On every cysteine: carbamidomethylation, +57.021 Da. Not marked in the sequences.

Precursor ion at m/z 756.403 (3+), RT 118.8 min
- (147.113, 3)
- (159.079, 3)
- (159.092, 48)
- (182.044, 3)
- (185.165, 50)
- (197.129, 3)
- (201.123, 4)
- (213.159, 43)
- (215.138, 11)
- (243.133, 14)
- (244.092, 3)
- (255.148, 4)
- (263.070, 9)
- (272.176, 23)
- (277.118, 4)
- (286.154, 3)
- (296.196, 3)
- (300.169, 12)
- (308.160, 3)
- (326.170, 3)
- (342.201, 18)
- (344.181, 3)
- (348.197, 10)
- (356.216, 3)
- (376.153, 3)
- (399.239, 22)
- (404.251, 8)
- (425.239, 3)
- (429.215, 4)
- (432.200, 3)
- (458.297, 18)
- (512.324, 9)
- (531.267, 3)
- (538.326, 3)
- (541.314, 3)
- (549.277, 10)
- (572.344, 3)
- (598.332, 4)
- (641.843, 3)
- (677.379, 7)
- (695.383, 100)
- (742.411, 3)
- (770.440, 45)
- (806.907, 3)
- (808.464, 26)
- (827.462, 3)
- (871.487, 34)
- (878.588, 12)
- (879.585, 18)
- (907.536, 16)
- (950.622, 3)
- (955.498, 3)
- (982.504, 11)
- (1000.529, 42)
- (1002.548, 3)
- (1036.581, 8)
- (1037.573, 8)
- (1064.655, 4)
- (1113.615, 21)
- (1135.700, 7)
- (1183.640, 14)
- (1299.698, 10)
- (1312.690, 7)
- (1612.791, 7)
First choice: VLELTVGNEEFEVIPGHSAVK
Probability correct: 0.99
Not ruled out: -
Modified residues: none
Molecular formula: C102H163N25O33
Monoisotopic mass: 2266.1845 Da
Bond coverage: 13 of 20
From protein: ABC-type multidrug transport system substrate-binding protein (Bd1770, Q6MM72)
Measured neutral mass: 2266.187 Da
Residues whose order the peaks leave open: V1-L2, L4-V6, G7-E9, S18-V20
Peak assignments: 147.113 (y1) | 404.251 (y4) | 541.314 (y5) | 598.332 (y6) | 695.383 (y7) | 348.197 (y7^2) | 808.464 (y8) | 907.536 (y9) | 1036.581 (y10) | 1183.640 (y11) | 1312.690 (y12) | 1612.791 (y15) | 806.907 (y15^2) | 213.159 (b2) | 342.201 (b3) | 955.498 (b9) | 677.379 (y7-H2O) | 538.326 (b5-H2O) | 185.165 (a2) | 197.129 (int LT-H2O) | 201.123 (int TV) | 215.138 (int LT) | 243.133 (int LE) | 244.092 (int NE) | 277.118 (int EF) | 326.170 (int ELT-H2O) | 344.181 (int ELT) | 356.216 (int LEL) | 549.277 (int PGHSAV)

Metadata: The sample: organism: Bdellovibrio bacteriovorus; material: cells; extract: whole cell extract; method: Q Exactive, HCD, 120 min gradient. Proteolysis: trypsin. Fragmentation method: HCD.